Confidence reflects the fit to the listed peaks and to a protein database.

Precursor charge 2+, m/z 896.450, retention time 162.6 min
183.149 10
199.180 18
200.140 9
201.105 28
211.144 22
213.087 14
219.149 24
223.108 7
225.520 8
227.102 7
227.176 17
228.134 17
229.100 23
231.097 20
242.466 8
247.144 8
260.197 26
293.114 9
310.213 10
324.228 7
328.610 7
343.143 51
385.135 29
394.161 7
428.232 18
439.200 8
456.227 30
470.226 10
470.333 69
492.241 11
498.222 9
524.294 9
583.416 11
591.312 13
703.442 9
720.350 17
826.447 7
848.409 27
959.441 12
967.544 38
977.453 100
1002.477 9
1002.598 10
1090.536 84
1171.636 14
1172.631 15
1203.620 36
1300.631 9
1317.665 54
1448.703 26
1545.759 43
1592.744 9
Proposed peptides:
#1 VFPMNLIEQEVSTER	99%
Bonds covered: 10 of 14
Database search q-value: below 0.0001
Protein match: Tryptophan synthase beta chain (trpB-2, Q8KFX8)
Position in protein: 49-63
Measured neutral mass: 1790.885 Da
Fragment ions:
199.18 int(LI-CO)
200.14 int(NL-CO)
201.11 int(PM-CO)
213.09 int(TE-H2O)
219.15 a2
227.18 int(LI)
228.13 int(NL)
229.10 int(PM)
231.10 int(TE)
247.14 b2
343.14 int(PMN)
456.23 int(PMNL)
492.24 y4
591.31 y5
720.35 y6
848.41 y7
959.44 y8-H2O
977.45 y8
1090.54 y9
1203.62 y10
1300.63 y11-NH3
1317.67 y11
1448.70 y12
1545.76 y13

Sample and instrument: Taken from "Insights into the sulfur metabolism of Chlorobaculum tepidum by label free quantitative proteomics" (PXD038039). Derived from Chlorobaculum tepidum TLS. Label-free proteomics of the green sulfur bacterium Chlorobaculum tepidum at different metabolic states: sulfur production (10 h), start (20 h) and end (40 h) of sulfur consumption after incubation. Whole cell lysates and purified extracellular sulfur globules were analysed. The sample: material: whole cell lysate; time: 40 hours post incubation. Digestion protease: trypsin. The spectra were recorded with HCD fragmentation.